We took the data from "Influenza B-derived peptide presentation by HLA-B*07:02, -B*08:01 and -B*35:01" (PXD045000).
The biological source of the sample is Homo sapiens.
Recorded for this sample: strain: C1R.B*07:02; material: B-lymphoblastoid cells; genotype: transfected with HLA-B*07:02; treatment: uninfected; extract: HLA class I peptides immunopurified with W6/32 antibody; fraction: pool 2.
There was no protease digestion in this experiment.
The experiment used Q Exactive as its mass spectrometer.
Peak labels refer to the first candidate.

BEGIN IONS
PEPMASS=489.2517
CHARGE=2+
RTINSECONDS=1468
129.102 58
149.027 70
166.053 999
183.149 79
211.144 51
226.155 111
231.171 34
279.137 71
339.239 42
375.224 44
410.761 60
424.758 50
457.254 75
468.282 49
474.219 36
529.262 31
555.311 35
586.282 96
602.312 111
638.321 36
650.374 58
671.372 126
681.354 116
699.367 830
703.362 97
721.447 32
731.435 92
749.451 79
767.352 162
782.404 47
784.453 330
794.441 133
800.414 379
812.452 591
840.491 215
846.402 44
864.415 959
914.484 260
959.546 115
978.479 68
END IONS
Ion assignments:
m/z 166.05: y1
m/z 279.14: y2
m/z 767.35: y7
m/z 864.42: y8
m/z 211.14: b2
m/z 339.24: b3
m/z 468.28: b4
m/z 555.31: b5
m/z 699.37: b7
m/z 812.45: b8
m/z 703.36: y7-64
m/z 800.41: y8-64
m/z 846.40: y8-18
m/z 681.35: b7-18
m/z 794.44: b8-18
m/z 183.15: a2
m/z 671.37: a7
m/z 784.45: a8
m/z 457.25: prec-64^2
m/z 226.16: int PK
m/z 529.26: int PKESS
m/z 586.28: int PKESSG
ID: LPKESSGIM(ox)
Certainty: secure
Calculated mass: 976.4899 Da | Mass error: -1.1 ppm | Backbone bonds with an ion: 7 of 8 | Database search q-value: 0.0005 | From protein: Solute carrier family 41 member 2 (SLC41A2, Q96JW4) | Observed mass: 976.489 Da